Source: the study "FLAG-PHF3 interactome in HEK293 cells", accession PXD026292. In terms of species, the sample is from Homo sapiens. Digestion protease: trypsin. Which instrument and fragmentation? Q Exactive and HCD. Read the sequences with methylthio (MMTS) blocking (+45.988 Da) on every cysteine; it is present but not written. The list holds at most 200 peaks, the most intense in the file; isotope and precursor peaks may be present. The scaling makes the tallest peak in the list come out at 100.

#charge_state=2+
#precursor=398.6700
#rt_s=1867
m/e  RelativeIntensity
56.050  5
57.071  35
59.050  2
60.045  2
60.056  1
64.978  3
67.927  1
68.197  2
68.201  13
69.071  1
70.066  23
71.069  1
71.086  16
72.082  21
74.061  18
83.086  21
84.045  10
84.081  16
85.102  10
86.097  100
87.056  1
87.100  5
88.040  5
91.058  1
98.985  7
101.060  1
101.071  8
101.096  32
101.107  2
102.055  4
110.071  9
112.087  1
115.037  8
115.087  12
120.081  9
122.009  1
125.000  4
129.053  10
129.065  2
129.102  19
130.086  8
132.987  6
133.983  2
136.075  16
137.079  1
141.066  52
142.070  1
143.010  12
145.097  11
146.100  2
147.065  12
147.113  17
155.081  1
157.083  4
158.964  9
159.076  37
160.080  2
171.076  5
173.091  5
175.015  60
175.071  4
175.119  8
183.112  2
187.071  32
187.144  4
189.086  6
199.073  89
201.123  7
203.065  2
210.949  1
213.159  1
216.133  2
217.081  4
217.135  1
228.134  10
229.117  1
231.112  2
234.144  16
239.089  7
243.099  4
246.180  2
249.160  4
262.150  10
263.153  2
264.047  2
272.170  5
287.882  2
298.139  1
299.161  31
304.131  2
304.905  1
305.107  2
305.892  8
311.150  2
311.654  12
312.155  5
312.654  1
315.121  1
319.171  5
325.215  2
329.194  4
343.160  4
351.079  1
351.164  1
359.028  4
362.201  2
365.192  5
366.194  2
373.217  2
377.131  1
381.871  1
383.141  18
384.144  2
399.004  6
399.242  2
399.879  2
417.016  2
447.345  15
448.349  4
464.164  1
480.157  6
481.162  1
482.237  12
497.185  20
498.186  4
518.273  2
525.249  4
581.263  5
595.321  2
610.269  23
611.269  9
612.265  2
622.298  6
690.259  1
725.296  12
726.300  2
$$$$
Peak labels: [(147.113, "y1 +K"), (234.144, "y2 +S"), (383.141, "y3 +C"), (497.185, "y4 +N"), (610.269, "y5 +L"), (725.296, "y6 +D"), (187.071, "b2 +AD"), (129.102, "y1-H2O"), (130.086, "y1-NH3"), (216.133, "y2-H2O"), (480.157, "y4-NH3"), (159.076, "a2"), (343.160, "internal DLN"), (351.079, "internal NCS"), (377.131, "internal LNC"), (464.164, "internal LNCS"), (60.045, "imm(S)"), (84.081, "imm(K-NH3)"), (86.097, "imm(L/I)"), (87.056, "imm(N)"), (88.040, "imm(D)"), (101.107, "imm(K)"), (87.100, "imm(L/I) isotope"), (160.080, "a2 isotope"), (384.144, "y3 isotope"), (481.162, "y4-NH3 isotope"), (498.186, "y4 isotope"), (611.269, "y5 isotope"), (726.300, "y6 isotope")]
Sequence: ADLNCSK
Match probability: 0.99
Other candidates: -
Chemical formula: C30H53N9O12S2
Calculated monoisotopic mass: 795.3255 Da
Bonds covered: 6 of 6
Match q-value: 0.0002
From protein: ORC ubiquitin ligase 1 (OBI1, Q5W0B1)
Precursor neutral mass: 795.325 Da